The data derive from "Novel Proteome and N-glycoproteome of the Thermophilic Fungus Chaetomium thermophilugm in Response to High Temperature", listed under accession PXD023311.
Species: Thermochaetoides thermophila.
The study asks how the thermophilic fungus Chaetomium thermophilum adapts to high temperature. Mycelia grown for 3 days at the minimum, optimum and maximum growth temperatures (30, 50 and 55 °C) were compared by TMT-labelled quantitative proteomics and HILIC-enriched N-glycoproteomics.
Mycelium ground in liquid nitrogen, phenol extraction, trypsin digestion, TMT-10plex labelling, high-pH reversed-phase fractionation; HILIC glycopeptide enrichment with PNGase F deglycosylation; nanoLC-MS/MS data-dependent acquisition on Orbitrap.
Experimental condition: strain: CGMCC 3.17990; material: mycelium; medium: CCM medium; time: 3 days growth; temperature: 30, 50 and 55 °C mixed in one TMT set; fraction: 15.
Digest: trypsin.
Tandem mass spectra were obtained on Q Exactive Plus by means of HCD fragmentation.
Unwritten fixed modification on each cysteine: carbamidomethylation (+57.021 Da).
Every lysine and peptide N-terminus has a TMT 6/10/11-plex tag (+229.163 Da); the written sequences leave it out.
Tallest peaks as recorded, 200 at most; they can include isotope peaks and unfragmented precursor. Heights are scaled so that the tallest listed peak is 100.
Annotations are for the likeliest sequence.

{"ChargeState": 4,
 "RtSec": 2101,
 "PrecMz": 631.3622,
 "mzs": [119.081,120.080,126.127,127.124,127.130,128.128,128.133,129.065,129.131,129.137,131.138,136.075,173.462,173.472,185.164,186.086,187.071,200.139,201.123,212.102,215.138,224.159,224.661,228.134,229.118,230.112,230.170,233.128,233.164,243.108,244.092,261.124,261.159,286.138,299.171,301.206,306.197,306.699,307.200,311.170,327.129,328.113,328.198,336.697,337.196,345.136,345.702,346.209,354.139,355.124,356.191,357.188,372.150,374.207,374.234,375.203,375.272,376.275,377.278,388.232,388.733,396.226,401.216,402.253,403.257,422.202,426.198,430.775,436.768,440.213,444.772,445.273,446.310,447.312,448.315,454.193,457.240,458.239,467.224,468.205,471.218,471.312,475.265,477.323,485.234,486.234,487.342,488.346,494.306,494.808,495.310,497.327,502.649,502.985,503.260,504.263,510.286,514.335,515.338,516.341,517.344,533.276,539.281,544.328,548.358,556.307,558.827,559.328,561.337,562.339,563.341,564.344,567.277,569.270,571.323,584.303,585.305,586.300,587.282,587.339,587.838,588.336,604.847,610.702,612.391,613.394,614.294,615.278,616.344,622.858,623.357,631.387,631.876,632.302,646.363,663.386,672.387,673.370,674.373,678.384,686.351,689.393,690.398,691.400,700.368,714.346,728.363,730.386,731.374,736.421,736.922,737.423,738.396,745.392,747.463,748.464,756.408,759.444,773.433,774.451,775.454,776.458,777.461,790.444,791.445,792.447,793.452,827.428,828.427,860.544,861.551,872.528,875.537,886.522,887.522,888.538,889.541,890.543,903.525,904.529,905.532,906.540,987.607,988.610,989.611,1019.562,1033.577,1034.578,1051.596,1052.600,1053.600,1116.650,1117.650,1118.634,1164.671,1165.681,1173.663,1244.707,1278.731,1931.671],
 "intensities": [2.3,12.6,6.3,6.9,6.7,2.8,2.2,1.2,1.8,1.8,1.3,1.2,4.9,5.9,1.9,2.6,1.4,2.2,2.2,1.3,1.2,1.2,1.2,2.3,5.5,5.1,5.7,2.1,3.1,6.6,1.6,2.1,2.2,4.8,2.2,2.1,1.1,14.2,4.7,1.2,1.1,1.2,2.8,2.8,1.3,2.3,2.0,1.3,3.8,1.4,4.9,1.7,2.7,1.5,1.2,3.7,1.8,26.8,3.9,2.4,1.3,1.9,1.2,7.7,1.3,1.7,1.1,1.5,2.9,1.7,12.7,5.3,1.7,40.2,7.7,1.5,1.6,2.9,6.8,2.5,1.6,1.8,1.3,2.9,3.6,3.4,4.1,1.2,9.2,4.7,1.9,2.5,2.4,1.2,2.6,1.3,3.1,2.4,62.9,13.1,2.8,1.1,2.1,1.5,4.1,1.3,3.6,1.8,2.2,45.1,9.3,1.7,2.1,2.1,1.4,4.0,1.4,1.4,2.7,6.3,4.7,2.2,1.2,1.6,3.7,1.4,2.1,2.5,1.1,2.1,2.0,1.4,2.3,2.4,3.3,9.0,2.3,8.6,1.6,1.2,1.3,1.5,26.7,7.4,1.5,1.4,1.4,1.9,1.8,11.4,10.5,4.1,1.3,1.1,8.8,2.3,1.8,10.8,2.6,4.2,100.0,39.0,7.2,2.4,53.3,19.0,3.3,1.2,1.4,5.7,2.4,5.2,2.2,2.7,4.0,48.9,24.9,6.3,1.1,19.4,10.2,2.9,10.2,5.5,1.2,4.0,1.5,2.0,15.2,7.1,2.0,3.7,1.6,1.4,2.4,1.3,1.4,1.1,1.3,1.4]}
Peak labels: 775.454: b5; 515.338: b3; 791.445: y5; 888.538: b6; 562.339: y3; 447.312: y2; 776.458: b5 isotope; 376.275: y1; 690.398: y4; 889.541: b6 isotope; 904.529: y6; 792.447: y5 isotope; 1051.596: y7; 516.341: b3 isotope; 120.080: immonium F; 905.532: y6 isotope; 987.607: b7; 563.341: y3 isotope; 747.463: a5; 673.370: y4-NH3; 402.253: b2; 448.315: y2 isotope; 691.400: y4 isotope; 777.461: b5 2nd isotope; 1052.600: y7 isotope; 127.124: reporter; 127.130: reporter; 243.108: GAN internal; 126.127: reporter; 890.543: b6 2nd isotope; 230.170: whole tag; 860.544: a6; 988.610: b7 isotope; 229.118: VE internal; 230.112: TQ internal; 356.191: GANL internal; 286.138: VEG internal; 487.342: a3; 377.278: y1 isotope; 375.203: NLF internal; 1116.650: b8; 612.391: b4; 793.452: y5 2nd isotope; 233.164: LF-CO internal; 906.540: y6 2nd isotope; 517.344: b3 2nd isotope; 336.697: y4-H2O 2+; 128.128: reporter; 886.522: y6-H2O; 372.150: EGAN internal; 773.433: y5-H2O; 186.086: AN internal; 497.327: b3-H2O; 861.551: a6 isotope; 1164.671: y8; 672.387: y4-H2O; 748.464: a5 isotope; 228.134: NL internal; 261.159: LF internal; 128.133: reporter; 200.139: NL-CO internal; 201.123: VE-CO internal; 299.171: ANL internal; 233.128: PY-CO internal; 301.206: b1; 261.124: PY internal; 1034.578: y7-NH3; 345.702: y4 2+; 1053.600: y7 2nd isotope; 396.226: y5 2+; 129.131: reporter; 129.137: reporter; 564.344: y3 2nd isotope; 1117.650: b8 isotope; 244.092: QD internal; 674.373: y4-NH3 isotope; 544.328: y3-H2O; 374.207: IPY internal; 1033.577: y7-H2O; 613.394: b4 isotope; 1173.663: b9; 187.071: EG internal; 212.102: TQ-H2O internal; 131.138: reporter; 403.257: b2 isotope; 1278.731: y9; 556.307: y18 4+; 1165.681: y8 isotope; 337.196: y4-H2O 2+ isotope; 488.346: a3 isotope; 136.075: immonium Y; 129.065: GA internal; 224.159: y2 2+; 989.611: b7 2nd isotope; 215.138: TI internal; 1244.707: b10
Ranking:
  ATIPYIVEGANLFITQDAK [99%]
Modifications: only the fixed ones
Molecular formula: C111[13C]8H190N24[15N]2O33
Monoisotopic mass: 2521.4198 Da
Error: -0.0 ppm
Share of listed intensity explained: 73%
Bond coverage: 18 of 18
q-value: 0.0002
Source protein: NAD-specific glutamate dehydrogenase (CTHT_0027020, G0S6V6)
Species: Chaetomium thermophilum
Measured neutral mass: 2521.420 Da
Order not shown by the fragments: none
Likely co-fragmented peptide: TSDLILM[Oxidation]VLDATK (3+), giving 477.323: y2; 533.276: b3; 548.358: y3; 646.363: b4; 663.386: y4; 759.444: b5; 872.528: b6; 875.537: y6; 1019.562: b7; 1118.634: b8